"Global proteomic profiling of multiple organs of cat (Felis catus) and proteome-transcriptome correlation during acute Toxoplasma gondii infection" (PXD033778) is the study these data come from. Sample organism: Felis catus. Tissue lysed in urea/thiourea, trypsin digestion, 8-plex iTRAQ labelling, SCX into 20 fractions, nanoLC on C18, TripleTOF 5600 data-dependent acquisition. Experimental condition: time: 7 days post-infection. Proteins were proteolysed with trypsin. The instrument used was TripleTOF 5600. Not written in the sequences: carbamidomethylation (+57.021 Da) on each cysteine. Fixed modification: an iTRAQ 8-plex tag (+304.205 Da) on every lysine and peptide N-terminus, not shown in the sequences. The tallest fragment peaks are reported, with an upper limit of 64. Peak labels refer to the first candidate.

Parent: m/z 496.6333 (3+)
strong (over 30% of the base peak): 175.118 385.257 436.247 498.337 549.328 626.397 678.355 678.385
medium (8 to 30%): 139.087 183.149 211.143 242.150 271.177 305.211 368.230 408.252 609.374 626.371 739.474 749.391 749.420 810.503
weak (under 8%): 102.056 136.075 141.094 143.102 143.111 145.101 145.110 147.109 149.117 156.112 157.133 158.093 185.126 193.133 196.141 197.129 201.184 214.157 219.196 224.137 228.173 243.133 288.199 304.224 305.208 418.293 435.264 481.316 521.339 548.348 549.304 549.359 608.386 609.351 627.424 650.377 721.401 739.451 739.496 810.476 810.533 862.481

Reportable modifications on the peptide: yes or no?
No.

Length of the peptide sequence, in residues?
A total of 10 residues.

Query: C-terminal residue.
Arginine, R.

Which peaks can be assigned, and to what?
imm E 102.056 | y(1)-NH3 158.093 | y(1) 175.118 | int(LP-CO) 183.149 | y(3)++ 193.133 | int(LP) 211.143 | int(LQ-CO) 214.157 | int(LQ) 242.150 | int(LE) 243.133 | y(2)-NH3 271.177 | y(2) 288.199 | cleaved tag 305.211 | y(3)-NH3 368.230 | y(3) 385.257 | a(1) 408.252 | b(1) 436.247 | y(4)-NH3 481.316 | y(4) 498.337 | a(2) 521.339 | b(2) 549.328 | y(5)-NH3 609.374 | y(5) 626.397 | a(3) 650.377 | b(3) 678.385 | y(6) 739.474 | b(4) 749.420 | y(7) 810.533

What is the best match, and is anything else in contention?
MLEALQLPLR
Reliability: 0.99
Could also be: -

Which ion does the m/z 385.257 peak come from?
At m/z 385.257 the ion is y(3), which denotes the last 3 residues (PLR), charge 1+.

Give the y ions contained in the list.
y1, y2, y3, y4, y5, y6 and y7.

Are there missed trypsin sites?
No, none.